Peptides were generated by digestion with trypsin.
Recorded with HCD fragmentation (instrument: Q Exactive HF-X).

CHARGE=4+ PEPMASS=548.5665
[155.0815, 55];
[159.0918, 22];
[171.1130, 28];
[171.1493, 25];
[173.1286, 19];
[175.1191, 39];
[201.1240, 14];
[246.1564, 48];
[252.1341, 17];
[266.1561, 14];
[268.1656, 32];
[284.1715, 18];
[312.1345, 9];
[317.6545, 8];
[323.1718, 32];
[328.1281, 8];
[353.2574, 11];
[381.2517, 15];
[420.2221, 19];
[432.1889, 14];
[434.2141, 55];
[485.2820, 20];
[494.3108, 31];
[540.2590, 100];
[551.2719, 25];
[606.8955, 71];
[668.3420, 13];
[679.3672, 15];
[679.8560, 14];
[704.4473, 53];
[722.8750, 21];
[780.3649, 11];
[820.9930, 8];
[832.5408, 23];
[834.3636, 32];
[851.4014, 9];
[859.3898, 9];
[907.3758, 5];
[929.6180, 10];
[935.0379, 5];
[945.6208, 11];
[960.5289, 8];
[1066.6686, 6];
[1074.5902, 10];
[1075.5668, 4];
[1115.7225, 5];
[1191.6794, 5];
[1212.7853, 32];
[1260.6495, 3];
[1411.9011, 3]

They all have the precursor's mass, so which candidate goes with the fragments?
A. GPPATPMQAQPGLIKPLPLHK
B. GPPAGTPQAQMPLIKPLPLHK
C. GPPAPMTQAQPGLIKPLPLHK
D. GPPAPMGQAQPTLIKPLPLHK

It is C, GPPAPMTQAQPGLIKPLPLHK.

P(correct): 99%
Annotated peaks: {"155.08": "b2", "171.11": "internal-GL", "252.13": "b3", "268.17": "internal-PGL", "284.17": "y2", "323.17": "b4", "381.25": "internal-PGLI", "420.22": "b5", "432.19": "internal-MTQA", "494.31": "y4", "551.27": "b6", "606.90": "y11²⁺", "704.45": "y6", "780.36": "b8", "820.99": "y15²⁺", "832.54": "y7", "851.40": "b9", "935.04": "y17²⁺", "945.62": "y8", "1115.72": "y10", "1212.79": "y11", "1411.90": "y13"}